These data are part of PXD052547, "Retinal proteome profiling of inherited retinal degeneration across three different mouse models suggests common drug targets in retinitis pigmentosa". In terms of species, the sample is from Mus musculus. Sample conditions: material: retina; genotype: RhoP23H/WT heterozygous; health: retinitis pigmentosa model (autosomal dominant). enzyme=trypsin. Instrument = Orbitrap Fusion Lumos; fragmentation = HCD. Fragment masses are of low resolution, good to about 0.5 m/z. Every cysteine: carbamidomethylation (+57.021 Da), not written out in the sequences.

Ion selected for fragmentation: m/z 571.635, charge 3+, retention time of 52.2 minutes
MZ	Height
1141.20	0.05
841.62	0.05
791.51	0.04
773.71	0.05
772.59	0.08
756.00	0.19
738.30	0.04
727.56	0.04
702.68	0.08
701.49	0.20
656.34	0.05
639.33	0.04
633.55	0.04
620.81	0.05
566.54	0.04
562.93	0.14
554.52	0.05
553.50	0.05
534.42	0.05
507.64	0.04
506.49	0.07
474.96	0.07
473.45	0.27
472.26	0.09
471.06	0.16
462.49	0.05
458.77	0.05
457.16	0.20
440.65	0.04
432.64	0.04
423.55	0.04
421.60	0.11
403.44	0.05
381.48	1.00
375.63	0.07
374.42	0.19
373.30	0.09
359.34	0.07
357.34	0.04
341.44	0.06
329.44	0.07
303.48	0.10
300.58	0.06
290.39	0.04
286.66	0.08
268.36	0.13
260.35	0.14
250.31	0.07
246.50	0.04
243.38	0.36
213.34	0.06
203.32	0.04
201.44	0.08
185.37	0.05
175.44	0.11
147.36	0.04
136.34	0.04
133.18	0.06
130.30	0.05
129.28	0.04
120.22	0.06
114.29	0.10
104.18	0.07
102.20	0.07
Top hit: MAGVRPDN(deam)VAEVVAGAR
Est. probability: 75%
Alternative assignments: MAGVRPDNVAEVVAGAR with an M+1 precursor 5%
The 1 Da shift has two readings: isotope or deamidation.
Observed mass: 1711.883 Da
Annotation (best match): y1 at 175.44 | b2 at 203.32 | y2 at 246.50 | b3 at 260.35 | y3 at 303.48 | y4-NH3 at 357.34 | b4 at 359.34 | y4 at 374.42 | b11³⁺ at 381.48 | b8²⁺ at 421.60 | y5 at 473.45 | y7 at 701.49 | y7 iso1 at 702.68 | y15²⁺ at 756.00 | y8 at 772.59 | y8 iso1 at 773.71 | y16²⁺ at 791.51